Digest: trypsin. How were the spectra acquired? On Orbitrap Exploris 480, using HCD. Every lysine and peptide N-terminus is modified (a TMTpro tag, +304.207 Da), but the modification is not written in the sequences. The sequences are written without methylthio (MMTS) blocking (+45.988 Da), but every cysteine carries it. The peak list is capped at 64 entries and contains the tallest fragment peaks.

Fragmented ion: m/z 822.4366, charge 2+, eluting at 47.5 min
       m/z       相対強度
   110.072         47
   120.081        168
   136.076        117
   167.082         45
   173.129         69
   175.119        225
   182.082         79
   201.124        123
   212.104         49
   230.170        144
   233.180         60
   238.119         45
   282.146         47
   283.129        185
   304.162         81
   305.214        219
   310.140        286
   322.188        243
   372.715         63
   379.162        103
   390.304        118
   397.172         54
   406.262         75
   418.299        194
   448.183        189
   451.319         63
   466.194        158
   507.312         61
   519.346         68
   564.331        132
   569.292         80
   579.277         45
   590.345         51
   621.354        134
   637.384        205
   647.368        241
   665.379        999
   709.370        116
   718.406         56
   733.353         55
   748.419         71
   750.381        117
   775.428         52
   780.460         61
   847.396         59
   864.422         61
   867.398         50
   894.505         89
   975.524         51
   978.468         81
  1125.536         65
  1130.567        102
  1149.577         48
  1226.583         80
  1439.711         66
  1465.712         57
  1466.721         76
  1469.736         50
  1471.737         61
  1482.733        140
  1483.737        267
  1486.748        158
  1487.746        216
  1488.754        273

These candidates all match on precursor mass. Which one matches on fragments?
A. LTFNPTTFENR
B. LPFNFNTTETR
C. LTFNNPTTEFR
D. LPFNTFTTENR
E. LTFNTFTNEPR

LTFNNPTTEFR, option C.

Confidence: confident, 99%
Peak annotations: F immonium (120.081); y1 (175.119); tag ion (305.214); y2 (322.188); a1 (390.304); b1 (418.299); b2 (519.346); y6-NH3 (733.353); y6 (750.381); b4 (780.460); y7-NH3 (847.396); y7 (864.422); b5 (894.505); y8 (978.468); y9 (1125.536); y10 (1226.583)